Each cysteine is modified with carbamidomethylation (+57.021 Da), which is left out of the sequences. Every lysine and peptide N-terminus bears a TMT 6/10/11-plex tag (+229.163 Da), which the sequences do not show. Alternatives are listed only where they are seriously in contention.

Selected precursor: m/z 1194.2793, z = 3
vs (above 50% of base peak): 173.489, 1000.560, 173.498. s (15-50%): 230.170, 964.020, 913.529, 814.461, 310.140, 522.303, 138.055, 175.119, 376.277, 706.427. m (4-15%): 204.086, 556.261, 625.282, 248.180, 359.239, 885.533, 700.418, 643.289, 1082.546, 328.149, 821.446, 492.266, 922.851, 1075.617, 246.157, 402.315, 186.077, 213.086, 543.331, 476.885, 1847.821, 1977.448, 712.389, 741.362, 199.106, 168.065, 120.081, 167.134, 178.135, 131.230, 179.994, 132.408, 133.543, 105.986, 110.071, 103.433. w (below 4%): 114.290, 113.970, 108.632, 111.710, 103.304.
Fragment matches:
175.119,y1 +R
246.157,y2 +A
359.239,y3 +L
522.303,y4 +Y
706.427,y6 +AI
821.446,y7 +D
1082.546,y10 +SSS
700.418,b6
814.461,b7 +N
913.529,b8 +V
1000.560,b9 +S
885.533,a8
310.140,internal-PET-H2O
328.149,internal-PET
556.261,internal-PETID
643.289,internal-PETIDS
230.170,intact tag
Call: AALSAGNVSPETIDSVIVGNVM(+15.99)QSSSDAIYLAR - high
Modified residues: oxidation on M22 | Chemical formula: C150[13C]4H255N40[15N]O54S | Precursor mass error: -3.7 ppm | Share of listed intensity explained: 44% | Backbone bonds with an ion: 11 of 32 | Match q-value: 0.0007 | From protein: Acetyl-CoA acyltransferase 2 (ACAA2, A0A8D0NUH5) | Residues: 39-71 | Protein's organism: Sus scrofa | Neutral mass: 3579.816 Da | Residues the ladder does not order: A1-G6, P10-Q23, A28-I29

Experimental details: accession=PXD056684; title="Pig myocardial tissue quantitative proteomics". The sample was taken from Sus scrofa domesticus. Experimental condition: strain: Large White; material: myocardial tissue. Protease used: trypsin. The spectra come from Orbitrap Fusion, and fragmentation was by HCD.